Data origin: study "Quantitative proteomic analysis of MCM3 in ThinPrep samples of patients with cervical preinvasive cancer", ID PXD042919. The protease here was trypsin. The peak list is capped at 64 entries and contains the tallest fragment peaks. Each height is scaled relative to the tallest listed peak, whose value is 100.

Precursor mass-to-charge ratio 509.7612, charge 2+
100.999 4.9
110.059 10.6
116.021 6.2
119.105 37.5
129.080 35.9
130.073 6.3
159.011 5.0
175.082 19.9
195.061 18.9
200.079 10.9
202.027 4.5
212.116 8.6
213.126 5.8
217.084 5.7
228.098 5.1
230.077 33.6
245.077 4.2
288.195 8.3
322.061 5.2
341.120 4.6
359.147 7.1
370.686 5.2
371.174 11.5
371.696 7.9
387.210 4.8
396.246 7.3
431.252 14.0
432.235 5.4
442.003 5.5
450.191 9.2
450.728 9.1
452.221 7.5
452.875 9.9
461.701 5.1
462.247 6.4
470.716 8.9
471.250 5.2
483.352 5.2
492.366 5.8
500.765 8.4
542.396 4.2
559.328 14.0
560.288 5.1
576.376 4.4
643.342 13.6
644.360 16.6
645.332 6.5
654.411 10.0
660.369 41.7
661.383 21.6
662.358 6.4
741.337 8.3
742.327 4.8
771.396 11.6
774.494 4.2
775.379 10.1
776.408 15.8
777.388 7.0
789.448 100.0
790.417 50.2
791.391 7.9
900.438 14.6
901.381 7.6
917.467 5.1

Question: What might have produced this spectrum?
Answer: TQETQE(+14.02)IR
Assignment confidence: 90%

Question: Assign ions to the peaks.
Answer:
  288.195 y2
  359.147 b3
  431.252 y3
  450.728 y7-NH3++
  500.765 p-H2O++
  559.328 y4
  643.342 y5-NH3
  660.369 y5
  661.383 y5 M+1
  771.396 y6-H2O
  900.438 y7-NH3
  917.467 y7

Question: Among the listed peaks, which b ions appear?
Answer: b3.

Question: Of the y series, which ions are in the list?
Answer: y2, y3, y4, y5 and y7.